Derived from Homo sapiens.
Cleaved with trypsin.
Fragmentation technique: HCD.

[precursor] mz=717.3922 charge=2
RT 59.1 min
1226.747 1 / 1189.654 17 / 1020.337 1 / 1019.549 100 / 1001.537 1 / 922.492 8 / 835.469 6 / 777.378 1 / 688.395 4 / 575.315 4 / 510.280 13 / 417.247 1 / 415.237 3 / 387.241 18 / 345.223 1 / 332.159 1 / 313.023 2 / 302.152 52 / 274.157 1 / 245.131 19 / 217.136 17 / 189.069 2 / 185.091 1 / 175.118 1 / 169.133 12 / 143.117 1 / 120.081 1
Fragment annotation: y1 +R at 175.118 | y3 +VA at 345.223 | y5 +TE at 575.315 | y6 +L at 688.395 | y7 +F at 835.469 | y8 +S at 922.492 | y9 +P at 1019.549 | y9++ at 510.280 | y11 +GL at 1189.654 | b2 +LM at 245.131 | b3 +G at 302.152 | b4 +L at 415.237 | y9-H2O at 1001.537 | a2 at 217.136 | a3 at 274.157 | a4 at 387.241 | int PS at 185.091 | int MG at 189.069 | int PSF at 332.159 | F immonium at 120.081
Candidate: LMGLPSFLTEVAR [near certain, 99%]
Formula: C65H108N16O18S
Precursor mass error: -3.5 ppm
Protein: MutS protein homolog 5 (MSH5, O43196)
Position in protein: 410-422
Organism: Homo sapiens
Precursor neutral mass: 1432.770 Da
Residues whose order the peaks leave open: L1-M2, T9-E10, V11-A12